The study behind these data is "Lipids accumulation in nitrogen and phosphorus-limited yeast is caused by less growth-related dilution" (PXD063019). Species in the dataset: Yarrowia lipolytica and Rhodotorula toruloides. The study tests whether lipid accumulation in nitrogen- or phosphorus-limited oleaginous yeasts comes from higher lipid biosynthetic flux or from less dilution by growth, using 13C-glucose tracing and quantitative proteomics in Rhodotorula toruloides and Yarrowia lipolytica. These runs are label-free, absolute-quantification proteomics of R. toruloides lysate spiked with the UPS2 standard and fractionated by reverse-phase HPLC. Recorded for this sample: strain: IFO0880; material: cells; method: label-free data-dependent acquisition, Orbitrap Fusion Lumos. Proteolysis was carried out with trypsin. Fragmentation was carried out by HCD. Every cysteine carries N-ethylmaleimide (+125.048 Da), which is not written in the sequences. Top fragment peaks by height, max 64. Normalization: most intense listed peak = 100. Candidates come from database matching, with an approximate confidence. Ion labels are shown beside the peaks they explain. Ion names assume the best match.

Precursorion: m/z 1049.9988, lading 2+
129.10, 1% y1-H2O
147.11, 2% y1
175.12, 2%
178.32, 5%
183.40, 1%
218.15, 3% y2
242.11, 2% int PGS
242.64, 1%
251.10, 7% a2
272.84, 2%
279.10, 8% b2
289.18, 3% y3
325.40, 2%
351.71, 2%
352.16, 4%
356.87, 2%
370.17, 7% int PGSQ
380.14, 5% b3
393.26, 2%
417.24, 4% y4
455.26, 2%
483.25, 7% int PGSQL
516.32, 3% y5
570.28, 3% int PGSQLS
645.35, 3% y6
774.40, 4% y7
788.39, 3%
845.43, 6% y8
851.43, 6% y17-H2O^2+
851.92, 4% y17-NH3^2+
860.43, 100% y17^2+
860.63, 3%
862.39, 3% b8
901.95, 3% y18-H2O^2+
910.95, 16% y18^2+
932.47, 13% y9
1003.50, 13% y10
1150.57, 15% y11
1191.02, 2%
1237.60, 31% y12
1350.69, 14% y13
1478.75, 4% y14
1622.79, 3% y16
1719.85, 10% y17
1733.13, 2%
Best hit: DYTPGSQLSFASAEEVQAAK
P(correct): 99%
Calculated monoisotopic mass: 2097.9855 Da
Mass error: -1.2 ppm
Protein match: BY PROTMAP: gi|472584402|gb|EMS21996.1| DNA/RNA helicase, DEAD/DEAH box type [Rhodosporidium toruloides NP11] gi|647395260|emb|CDR36546.1| RHTO0S02e03576g1_1 [Rhodosporidium toruloides] (FGENESH: predicted gene_8.401, A0A0K3CJH8)
Position in protein: 188-207
Species: Rhodotorula toruloides
Precursor neutral mass: 2097.983 Da
Order taken from the database: D1-Y2, G5-S6